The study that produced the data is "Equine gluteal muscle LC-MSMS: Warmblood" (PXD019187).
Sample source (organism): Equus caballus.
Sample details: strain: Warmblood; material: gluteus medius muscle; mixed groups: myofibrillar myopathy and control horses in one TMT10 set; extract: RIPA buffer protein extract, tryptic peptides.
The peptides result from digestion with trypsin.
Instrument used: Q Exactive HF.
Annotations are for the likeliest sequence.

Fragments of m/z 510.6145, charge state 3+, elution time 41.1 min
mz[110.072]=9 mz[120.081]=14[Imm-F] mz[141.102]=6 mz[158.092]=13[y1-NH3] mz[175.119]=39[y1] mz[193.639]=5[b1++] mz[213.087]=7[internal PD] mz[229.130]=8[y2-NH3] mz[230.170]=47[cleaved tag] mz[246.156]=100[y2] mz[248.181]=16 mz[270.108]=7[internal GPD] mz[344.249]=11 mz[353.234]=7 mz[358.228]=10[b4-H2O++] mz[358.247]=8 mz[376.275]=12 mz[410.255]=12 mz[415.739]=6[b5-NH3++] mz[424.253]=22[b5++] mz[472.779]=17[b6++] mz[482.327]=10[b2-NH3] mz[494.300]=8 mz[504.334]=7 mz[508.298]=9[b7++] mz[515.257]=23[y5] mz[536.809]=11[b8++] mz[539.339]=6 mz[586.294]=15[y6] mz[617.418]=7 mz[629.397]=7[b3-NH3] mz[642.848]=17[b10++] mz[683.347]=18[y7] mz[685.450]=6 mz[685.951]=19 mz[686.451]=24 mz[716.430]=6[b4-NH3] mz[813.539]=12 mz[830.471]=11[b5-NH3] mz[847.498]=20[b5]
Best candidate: [TMT6plex]-RIFSNPAGPDAR (almost certain, 99%)
Calculated mass: 1528.8313 Da
Precursor error: -6.3 ppm
Explained intensity: 72%
Cleavages seen: 7 of 11
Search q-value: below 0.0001
From protein: Phosphoethanolamine/phosphocholine phosphatase (PHOSPHO1, F6XQJ9)
Residues: 223-234
Organism: Equus caballus
Measured neutral mass: 1528.822 Da
Order not shown by the fragments: I2-N5, P9-D10